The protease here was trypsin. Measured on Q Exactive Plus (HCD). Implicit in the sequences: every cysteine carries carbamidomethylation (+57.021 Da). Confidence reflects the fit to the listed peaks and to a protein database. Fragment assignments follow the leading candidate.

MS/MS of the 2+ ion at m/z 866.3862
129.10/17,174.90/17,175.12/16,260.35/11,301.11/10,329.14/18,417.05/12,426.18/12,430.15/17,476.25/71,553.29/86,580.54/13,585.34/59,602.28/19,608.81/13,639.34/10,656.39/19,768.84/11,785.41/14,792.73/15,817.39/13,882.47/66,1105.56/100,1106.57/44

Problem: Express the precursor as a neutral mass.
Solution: That works out to 1730.758 Da: (m/z − 1.00728) × 2.

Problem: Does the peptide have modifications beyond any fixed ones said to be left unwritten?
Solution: Reportable modification: yes; phosphorylation on S8.

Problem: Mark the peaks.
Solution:
* 175.12 = y1+ +R
* 585.34 = y5+
* 656.39 = y6+ +A
* 785.41 = y7+ +E
* 882.47 = y8+ +P
* 602.28 = y11++ +PGS[Phospho]
* 329.14 = b3+ +VND
* 476.25 = y9-H3PO4++
* 1105.56 = y11-H3PO4+
* 553.29 = y11-H3PO4++
* 817.39 = precursor-H3PO4++
* 301.11 = int(NDA)
* 430.15 = int(NDAE)

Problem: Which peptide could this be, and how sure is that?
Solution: VNDAEPGS[Phospho]PEAPQGKR (almost certain)

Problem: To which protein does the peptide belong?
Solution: ATP-dependent RNA helicase DDX51 (DDX51, Q8N8A6), residues 76 to 91.